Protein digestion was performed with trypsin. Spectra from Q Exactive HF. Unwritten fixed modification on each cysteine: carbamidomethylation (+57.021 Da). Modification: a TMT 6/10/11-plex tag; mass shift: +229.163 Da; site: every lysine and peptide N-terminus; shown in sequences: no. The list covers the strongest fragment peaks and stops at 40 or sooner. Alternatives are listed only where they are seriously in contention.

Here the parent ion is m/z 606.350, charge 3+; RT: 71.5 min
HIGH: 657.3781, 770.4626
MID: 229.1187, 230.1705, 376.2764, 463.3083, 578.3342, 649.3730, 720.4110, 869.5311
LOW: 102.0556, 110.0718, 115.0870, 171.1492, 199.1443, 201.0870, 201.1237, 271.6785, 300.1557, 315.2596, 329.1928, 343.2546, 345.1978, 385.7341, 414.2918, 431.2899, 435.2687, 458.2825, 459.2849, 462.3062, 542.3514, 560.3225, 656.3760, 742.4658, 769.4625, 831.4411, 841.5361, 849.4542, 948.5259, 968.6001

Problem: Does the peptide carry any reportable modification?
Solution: None to report.

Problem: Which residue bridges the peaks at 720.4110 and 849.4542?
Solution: Delta = 129.0432; match: glutamate (E) (residue mass 129.0426).

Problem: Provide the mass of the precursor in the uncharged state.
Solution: That works out to 1816.028 Da: (m/z − 1.00728) × 3.

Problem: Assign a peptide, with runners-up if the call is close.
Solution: {"LAQDLVVEAADSK": "highly likely, 90%"}

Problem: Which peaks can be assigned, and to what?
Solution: 657.3781 b4; 770.4626 b5; 463.3083 y2; 869.5311 b6; 578.3342 y3; 230.1705 whole tag; 649.3730 y4; 376.2764 y1; 229.1187 internal DL; 720.4110 y5; 414.2918 b2; 343.2546 b1; 201.1237 internal DL-CO; 542.3514 b3; 849.4542 y6; 742.4658 a5; 102.0556 immonium E; 841.5361 a6; 948.5259 y7; 968.6001 b7; 560.3225 y3-H2O; 201.0870 internal EA; 171.1492 internal VV-CO; 199.1443 internal VV; 315.2596 a1; 300.1557 internal VEA; 831.4411 y6-H2O

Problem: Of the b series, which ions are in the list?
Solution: b1, b2, b3, b4, b5, b6 and b7.

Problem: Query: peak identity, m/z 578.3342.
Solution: m/z 578.3342 is assigned as y3, that is, the last 3 residues (DSK), charge 1+.